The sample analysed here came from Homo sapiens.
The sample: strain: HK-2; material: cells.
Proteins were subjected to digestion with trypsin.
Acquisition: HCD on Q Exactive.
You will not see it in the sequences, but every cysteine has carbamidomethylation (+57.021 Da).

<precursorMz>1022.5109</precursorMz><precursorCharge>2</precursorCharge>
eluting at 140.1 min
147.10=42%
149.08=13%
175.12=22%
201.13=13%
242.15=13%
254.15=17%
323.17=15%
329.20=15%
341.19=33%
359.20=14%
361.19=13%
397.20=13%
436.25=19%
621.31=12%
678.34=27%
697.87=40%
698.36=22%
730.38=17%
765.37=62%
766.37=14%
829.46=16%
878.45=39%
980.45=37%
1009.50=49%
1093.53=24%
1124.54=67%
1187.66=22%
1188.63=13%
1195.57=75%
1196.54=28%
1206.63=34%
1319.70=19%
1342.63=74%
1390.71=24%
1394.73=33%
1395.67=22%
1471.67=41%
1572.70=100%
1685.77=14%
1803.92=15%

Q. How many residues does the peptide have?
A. Number of residues: 20.

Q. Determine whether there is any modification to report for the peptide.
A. No, nothing to report.

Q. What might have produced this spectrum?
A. GTLSITEFADMLSGNAGGFR (99%)

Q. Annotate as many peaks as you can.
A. y_1 = 175.12, int. LS = 201.13, b_3-18 = 254.15, b_4-18 = 341.19, b_4 = 359.20, y_6 = 621.31, y_7 = 678.34, y_8 = 765.37, y_9 = 878.45, y_10 = 1009.50, y_11 = 1124.54, y_12 = 1195.57, y_13 = 1342.63, y_14 = 1471.67, y_15 = 1572.70

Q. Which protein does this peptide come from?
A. Plectin (PLEC, Q15149), residues 4362 to 4381.

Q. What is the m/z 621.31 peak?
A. Identity of m/z 621.31: y_6 - the last 6 residues (NAGGFR), charge 1+.

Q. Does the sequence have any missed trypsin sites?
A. The peptide contains none.

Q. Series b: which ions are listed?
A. b4.